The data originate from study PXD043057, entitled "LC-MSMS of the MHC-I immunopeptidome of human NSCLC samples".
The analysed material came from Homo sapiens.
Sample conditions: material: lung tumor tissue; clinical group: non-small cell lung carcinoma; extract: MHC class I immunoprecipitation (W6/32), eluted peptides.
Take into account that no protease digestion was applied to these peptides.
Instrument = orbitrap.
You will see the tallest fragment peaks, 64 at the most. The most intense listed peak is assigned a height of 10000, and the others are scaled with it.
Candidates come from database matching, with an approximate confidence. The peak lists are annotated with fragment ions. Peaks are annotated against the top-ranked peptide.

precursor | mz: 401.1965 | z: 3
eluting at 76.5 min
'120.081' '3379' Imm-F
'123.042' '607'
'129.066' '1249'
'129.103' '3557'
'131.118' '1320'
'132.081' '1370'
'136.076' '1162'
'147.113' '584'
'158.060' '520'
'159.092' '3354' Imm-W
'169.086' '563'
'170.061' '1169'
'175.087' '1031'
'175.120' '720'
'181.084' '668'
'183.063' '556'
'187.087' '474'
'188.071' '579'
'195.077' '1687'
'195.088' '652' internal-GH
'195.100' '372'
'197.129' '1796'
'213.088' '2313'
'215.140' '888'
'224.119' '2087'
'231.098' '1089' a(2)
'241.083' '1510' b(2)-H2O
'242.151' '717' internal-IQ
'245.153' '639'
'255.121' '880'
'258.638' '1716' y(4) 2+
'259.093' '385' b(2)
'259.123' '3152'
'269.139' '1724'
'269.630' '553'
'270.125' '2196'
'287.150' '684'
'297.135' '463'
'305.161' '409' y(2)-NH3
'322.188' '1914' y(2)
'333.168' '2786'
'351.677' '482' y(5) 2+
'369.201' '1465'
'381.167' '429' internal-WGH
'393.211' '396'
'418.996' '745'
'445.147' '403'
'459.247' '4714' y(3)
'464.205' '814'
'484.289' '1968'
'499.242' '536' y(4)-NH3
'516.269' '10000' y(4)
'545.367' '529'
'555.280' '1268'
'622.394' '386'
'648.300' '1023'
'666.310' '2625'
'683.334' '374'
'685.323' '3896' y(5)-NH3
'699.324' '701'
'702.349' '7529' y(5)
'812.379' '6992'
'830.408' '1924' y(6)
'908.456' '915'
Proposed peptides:
* EEIQWGHRF, almost certain
Calculated monoisotopic mass: 1200.5676 Da
Mass error: +0.1 ppm
Bond coverage: 6 of 8
Protein: ATP-sensitive inward rectifier potassium channel 8 (KCNJ8, Q15842)
Residues: 316-324